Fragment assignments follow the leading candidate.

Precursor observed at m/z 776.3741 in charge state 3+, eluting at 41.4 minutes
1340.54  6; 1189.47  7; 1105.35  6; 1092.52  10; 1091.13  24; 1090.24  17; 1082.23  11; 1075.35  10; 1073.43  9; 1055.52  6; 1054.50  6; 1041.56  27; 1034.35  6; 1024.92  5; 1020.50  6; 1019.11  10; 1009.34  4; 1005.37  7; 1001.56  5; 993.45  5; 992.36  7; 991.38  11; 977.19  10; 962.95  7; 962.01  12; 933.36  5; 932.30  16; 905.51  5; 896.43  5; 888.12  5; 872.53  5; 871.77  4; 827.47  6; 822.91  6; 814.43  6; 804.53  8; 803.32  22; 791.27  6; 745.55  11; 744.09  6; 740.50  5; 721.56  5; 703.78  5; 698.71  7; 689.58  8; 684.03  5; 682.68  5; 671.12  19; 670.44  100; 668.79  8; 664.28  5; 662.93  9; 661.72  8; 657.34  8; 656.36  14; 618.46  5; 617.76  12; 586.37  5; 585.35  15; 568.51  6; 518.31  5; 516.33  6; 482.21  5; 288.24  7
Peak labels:
- 1041.56: b18++
- 1091.13: b19++
- 803.32: y7+
- 932.30: y8+
- 585.35: y5+
- 656.36: y6+
- 617.76: b11-H2O++
- 991.38: b9+
- 1075.35: y9+
- 977.19: b17++
- 668.79: y11++
- 1189.47: y10+
- 992.36: b9+ 13C
- 814.43: y14++
- 933.36: y8+ 13C
- 586.37: y5+ 13C
- 871.77: b15++
Proposed peptide: WKAANEAGYFNE(+14.02)EM(+15.99)APIEVK
Probability: 0.80
Competing matches: WKAANEAGYFNEE(+14.02)M(+15.99)APIEVK (0.05)
From protein: 3-ketoacyl-CoA thiolase, mitochondrial (Acaa2, Q8BWT1) | Position in protein: 190-209 | Species: Mus musculus | Observed mass: 2326.100 Da

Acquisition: Derived from Mus musculus. Conditions of this sample: material: heart ventricle lysate. Digestion was done with trypsin. MS instrument: LTQ Orbitrap Discovery | fragmentation: CID. Fragments were measured at unit resolution, so match them within 0.5 m/z.